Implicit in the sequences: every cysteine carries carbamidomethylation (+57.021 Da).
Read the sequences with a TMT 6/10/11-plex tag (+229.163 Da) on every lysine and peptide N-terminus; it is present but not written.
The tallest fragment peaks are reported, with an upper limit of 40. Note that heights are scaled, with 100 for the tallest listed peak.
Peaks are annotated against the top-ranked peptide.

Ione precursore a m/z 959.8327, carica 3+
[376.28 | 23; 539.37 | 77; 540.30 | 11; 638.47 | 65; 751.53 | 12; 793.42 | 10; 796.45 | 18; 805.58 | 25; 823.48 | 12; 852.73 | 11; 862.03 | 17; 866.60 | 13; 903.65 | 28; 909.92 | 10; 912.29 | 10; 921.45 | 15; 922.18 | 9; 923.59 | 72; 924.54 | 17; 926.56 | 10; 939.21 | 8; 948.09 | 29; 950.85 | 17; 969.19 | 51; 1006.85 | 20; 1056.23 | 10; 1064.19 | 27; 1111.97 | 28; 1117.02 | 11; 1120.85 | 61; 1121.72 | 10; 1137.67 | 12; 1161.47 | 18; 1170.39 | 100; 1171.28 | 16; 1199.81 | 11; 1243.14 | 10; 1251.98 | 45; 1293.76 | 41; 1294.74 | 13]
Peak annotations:
mz,ion
376.28,y(1)
539.37,y(2)
540.30,y(2) 13C
638.47,y(3)
751.53,y(4)
793.42,b(5) or y(12)²⁺
796.45,b(13)-H2O²⁺
805.58,b(13)²⁺
862.03,b(14)-H2O²⁺
866.60,y(5)
921.45,b(15)²⁺
923.59,y(6)
924.54,y(6) 13C
969.19,b(16)-H2O²⁺
1006.85,b(17)²⁺
1064.19,b(18)²⁺
1117.02,y(18)²⁺
1120.85,b(19)²⁺
1137.67,y(8)
1170.39,b(20)²⁺
1251.98,b(21)²⁺
1293.76,b(10)
1294.74,b(10) 13C
Peptide call: SVTEFNGDTITNTMTLGDIVYK (90%)
Formula: C121[13C]8H207N27[15N]2O42S
Calculated mass: 2876.4883 Da
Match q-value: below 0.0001
Order taken from the database: S1-E4, F5-I10, T11-T13

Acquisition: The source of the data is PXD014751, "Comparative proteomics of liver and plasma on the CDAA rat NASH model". Source organism: Rattus norvegicus. Digestion enzyme: trypsin. Instrument: Orbitrap Fusion Lumos (fragmentation by CID). Low-resolution MS/MS; allow 0.5 m/z on fragment masses.